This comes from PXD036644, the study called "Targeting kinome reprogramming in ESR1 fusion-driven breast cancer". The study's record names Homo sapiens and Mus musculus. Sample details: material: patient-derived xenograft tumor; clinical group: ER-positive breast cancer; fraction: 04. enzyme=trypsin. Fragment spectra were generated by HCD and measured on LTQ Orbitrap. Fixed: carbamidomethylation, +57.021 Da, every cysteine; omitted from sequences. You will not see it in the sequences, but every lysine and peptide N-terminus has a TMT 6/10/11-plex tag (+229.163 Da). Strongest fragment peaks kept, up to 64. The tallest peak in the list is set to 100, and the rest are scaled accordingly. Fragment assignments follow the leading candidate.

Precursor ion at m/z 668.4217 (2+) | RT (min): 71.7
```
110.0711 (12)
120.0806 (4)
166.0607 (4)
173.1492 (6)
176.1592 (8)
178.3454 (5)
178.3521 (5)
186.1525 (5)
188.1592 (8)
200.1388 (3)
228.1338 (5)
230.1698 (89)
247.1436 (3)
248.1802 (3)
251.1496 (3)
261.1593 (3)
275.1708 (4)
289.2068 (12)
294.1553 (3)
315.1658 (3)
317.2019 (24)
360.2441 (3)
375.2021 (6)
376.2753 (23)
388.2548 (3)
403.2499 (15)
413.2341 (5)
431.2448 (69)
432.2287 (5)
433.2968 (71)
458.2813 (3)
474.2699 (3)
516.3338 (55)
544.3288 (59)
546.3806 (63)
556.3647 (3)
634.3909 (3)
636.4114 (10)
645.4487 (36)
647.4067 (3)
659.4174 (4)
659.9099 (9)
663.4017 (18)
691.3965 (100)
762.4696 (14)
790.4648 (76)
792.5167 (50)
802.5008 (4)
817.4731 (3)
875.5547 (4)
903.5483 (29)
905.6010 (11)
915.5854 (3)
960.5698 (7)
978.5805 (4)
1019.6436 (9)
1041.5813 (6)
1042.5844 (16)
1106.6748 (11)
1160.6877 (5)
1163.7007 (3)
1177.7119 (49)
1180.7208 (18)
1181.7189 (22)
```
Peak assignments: 120.08 (Imm-F), 200.14 (int. NI-28), 228.13 (int. NI), 230.17 (whole tag), 247.14 (int. FV), 261.16 (int. IF), 289.21 (a1), 317.20 (b1), 375.20 (int. NIF), 376.28 (y1), 403.25 (a2), 413.23 (b2-18), 431.24 (b2), 433.30 (y2), 474.27 (int. NIFV), 516.33 (a3), 544.33 (b3), 546.38 (y3), 645.45 (y4), 659.42 (parent-18^2+), 659.91 (parent-17^2+), 663.40 (a4), 691.40 (b4), 762.47 (a5), 790.46 (b5), 792.52 (y5), 875.55 (a6), 903.55 (b6), 905.60 (y6), 960.57 (b7), 1019.64 (y7)
Call: SNIFVIGK (near certain)
Modified residues: only the fixed ones
Formula: C57[13C]8H108N12[15N]2O15
Calculated monoisotopic mass: 1334.8328 Da
Cleavages seen: 7 of 7
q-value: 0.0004
Precursor neutral mass: 1334.829 Da
Specificity: one end was not made by the enzyme